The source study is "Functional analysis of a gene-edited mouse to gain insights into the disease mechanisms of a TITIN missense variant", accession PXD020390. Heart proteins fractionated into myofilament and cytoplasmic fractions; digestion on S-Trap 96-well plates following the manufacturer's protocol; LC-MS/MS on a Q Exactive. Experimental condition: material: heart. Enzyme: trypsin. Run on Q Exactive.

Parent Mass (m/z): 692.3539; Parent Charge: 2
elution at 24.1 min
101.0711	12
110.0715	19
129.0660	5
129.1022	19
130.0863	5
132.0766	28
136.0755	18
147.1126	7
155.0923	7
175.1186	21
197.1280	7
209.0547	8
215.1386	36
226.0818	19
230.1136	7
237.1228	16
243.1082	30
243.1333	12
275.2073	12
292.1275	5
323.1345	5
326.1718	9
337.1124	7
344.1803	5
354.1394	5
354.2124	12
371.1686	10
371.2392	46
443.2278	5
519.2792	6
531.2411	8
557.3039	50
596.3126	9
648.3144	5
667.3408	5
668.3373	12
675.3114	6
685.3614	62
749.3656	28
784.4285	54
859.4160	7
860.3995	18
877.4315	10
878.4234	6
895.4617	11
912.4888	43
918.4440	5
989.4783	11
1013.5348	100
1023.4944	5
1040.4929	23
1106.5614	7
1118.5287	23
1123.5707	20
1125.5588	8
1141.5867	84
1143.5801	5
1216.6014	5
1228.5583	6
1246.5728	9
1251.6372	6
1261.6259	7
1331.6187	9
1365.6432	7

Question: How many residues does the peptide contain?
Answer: Peptide length = 12 residues.

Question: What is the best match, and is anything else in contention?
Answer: NQQTQVQGEPVR
Conf.: 99%

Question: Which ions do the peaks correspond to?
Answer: 101.0711 -> imm Q; 175.1186 -> y1; 197.1280 -> int. PV; 226.0818 -> b2-NH3; 230.1136 -> int. QT; 243.1082 -> b2; 326.1718 -> int. EPV; 354.1394 -> b3-NH3; 354.2124 -> y3-NH3; 371.1686 -> b3; 371.2392 -> y3; 557.3039 -> y5; 668.3373 -> y6-NH3; 685.3614 -> y6; 784.4285 -> y7; 895.4617 -> y8-NH3; 912.4888 -> y8; 1013.5348 -> y9; 1141.5867 -> y10; 1251.6372 -> y11-H2O
Probable co-eluting peptide: ELTYQTEEDKK (2+, m/z 692.33): 147.1126 -> y1; 243.1333 -> b2; 275.2073 -> y2; 344.1803 -> b3; 519.2792 -> y4; 648.3144 -> y5; 749.3656 -> y6; 1040.4929 -> y8